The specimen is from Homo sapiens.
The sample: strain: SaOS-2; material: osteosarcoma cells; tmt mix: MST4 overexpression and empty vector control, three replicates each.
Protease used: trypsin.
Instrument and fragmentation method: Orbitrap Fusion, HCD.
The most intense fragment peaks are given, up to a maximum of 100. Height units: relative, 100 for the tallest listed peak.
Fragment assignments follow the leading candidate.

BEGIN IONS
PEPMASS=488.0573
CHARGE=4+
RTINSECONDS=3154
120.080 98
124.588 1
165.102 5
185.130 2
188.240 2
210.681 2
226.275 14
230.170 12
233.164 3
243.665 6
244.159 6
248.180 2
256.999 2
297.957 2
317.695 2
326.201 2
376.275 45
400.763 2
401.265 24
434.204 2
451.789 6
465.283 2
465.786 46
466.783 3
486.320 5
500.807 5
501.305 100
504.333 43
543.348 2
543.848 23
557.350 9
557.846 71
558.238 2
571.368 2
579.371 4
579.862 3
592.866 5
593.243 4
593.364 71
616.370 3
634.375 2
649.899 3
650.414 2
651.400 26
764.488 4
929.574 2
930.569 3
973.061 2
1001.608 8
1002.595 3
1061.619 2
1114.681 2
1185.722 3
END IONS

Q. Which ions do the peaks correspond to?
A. 376.275 = y1 | 504.333 = y2 | 651.400 = y3 | 326.201 = y3++ | 764.488 = y4 | 401.265 = b3++ | 930.569 = b4 | 465.786 = b4++ | 1001.608 = b5 | 501.305 = b5++ | 1114.681 = b6 | 557.846 = b6++ | 1185.722 = b7 | 593.364 = b7++ | 486.320 = y2-H2O | 244.159 = y2-NH3++ | 634.375 = y3-NH3 | 317.695 = y3-NH3++ | 185.130 = int. AI | 120.080 = immonium F | 230.170 = tag ion

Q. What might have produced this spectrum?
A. [TMT6plex]-K[TMT6plex]VDEAIALFQK[TMT6plex] (99%)

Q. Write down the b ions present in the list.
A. b3, b4, b5, b6 and b7.